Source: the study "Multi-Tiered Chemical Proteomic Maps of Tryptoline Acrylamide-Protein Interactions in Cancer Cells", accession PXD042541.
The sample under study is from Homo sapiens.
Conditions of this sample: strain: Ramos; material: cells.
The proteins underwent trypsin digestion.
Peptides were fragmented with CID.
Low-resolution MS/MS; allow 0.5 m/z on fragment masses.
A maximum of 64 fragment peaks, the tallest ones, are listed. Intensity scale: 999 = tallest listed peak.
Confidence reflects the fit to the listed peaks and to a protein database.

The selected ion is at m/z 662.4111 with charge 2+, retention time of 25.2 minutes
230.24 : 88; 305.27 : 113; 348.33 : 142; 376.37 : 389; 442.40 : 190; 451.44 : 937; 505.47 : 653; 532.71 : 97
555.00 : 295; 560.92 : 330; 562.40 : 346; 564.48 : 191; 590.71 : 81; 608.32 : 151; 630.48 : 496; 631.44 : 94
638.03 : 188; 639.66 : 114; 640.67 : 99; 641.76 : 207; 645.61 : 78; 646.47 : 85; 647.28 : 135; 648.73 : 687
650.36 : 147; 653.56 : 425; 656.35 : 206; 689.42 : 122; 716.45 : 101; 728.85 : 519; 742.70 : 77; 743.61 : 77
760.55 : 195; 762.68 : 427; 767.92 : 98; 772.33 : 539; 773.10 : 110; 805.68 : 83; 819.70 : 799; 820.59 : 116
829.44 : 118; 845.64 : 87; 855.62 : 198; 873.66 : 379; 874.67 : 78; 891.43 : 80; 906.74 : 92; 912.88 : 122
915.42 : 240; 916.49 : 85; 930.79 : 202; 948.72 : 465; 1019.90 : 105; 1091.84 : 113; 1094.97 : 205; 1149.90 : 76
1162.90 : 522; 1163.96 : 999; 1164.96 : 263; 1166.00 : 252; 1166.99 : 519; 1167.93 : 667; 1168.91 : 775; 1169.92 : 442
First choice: (+304.21)-AEGPTIK(+304.21) (prob. 0.95)
Chemical formula: C47[13C]14H104N10[15N]4O17; Calculated mass: 1322.8055 Da; Share of listed intensity explained: 34%; Bonds covered: 5 of 6; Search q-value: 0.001; Observed mass: 1322.808 Da
Ions assigned:
mz,ion
451.44,y1
564.48,y2
762.68,y4
819.70,y5
948.72,y6
376.37,b1
505.47,b2
562.40,b3
760.55,b5
873.66,b6
742.70,b5-H2O
855.62,b6-H2O
348.33,a1
845.64,a6
653.56,p-H2O++
820.59,y5 13C
874.67,b6 13C